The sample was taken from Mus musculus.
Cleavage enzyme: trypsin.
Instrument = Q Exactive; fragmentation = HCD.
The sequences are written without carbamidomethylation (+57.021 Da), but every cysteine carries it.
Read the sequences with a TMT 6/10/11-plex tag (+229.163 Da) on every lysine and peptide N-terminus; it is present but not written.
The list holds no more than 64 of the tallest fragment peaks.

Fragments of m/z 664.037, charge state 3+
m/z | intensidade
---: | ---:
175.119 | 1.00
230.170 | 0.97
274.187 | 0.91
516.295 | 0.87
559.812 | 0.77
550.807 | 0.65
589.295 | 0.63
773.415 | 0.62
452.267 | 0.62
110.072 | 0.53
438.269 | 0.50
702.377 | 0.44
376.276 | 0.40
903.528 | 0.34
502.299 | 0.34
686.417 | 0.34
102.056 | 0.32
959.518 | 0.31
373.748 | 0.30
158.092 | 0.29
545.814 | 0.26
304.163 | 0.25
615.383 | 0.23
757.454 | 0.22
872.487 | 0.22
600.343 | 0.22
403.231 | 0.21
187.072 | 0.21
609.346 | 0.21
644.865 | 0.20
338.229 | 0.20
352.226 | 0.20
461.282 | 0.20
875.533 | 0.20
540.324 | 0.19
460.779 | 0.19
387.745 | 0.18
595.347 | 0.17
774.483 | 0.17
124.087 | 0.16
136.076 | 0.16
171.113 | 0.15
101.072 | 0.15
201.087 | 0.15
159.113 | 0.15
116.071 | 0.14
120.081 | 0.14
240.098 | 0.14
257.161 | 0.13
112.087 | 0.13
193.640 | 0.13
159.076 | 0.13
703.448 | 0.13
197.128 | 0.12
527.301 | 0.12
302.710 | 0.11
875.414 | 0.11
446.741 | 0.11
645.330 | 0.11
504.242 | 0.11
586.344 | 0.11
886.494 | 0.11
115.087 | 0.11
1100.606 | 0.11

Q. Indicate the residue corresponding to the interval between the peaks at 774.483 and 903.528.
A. The residue matching the gap of 129.045 is glutamate (E), residue mass 129.043.

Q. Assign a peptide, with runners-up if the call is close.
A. RFVAAEQSVALGEEVR
Match confidence: 0.99
Other candidates: nothing close

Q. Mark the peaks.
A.
* 175.119 = y1+
* 230.170 = tag ion
* 274.187 = y2+
* 516.295 = b7++
* 559.812 = b8++
* 550.807 = b8-H2O++
* 589.295 = y5+
* 773.415 = y7+
* 452.267 = b6++
* 702.377 = y6+
* 903.528 = b6+
* 686.417 = b4-NH3+
* 102.056 = imm E
* 959.518 = y9+
* 158.092 = y1-NH3+
* 615.383 = b3-NH3+
* 757.454 = b5-NH3+
* 872.487 = y8+
* 600.343 = b9-H2O++
* 403.231 = y3+
* 187.072 = internal GE
* 609.346 = b9++
* 644.865 = b10++
* 352.226 = b4++
* 875.533 = a6+
* 387.745 = b5++
* 774.483 = b5+
* 171.113 = internal VA
* 101.072 = imm Q
* 201.087 = internal AE
* 120.081 = imm F
* 257.161 = y2-NH3+
* 112.087 = imm R-NH3
* 193.640 = b1++
* 159.076 = internal GE-CO
* 703.448 = b4+
* 886.494 = b6-NH3+
* 1100.606 = b8-H2O+

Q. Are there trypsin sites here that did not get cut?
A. 1, C-terminal to R1.

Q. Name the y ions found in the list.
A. y1, y2, y3, y5, y6, y7, y8 and y9.

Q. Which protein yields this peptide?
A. Heat shock 70 kDa protein 12B (Hspa12b, Q9CZJ2), residues 576 to 591.